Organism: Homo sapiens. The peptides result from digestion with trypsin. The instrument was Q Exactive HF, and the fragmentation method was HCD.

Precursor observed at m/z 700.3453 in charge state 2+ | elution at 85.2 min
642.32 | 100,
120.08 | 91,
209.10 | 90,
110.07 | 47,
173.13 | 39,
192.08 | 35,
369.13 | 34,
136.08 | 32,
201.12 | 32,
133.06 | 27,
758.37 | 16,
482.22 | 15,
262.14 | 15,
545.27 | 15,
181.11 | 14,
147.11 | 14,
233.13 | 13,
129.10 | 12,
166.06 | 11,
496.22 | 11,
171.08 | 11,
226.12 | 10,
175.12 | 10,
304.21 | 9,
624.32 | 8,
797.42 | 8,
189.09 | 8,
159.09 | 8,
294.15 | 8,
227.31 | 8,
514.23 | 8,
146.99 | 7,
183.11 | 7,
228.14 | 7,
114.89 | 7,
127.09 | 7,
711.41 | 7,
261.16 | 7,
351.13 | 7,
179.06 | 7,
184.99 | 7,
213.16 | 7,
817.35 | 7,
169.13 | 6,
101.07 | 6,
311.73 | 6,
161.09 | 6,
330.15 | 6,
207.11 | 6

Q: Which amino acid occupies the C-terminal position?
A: Lysine, written K.

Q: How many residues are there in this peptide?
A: Its length is 11 residues.

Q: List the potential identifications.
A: AHC(cam)LLYPPWDK
Certainty: 99%
Next best: none close

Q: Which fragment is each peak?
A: 110.07: imm H; 129.10: y1-H2O; 136.08: imm Y; 147.11: y1; 159.09: imm W; 181.11: a2; 209.10: b2; 262.14: y2; 351.13: b3-H2O; 369.13: b3; 482.22: b4; 496.22: internal PPWD; 545.27: y4; 624.32: y5-H2O; 642.32: y5; 758.37: b6

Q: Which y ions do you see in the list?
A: y1, y2, y4 and y5.

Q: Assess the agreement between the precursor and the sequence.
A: The m/z should be 700.3450 in theory, so the error is +0.4 ppm.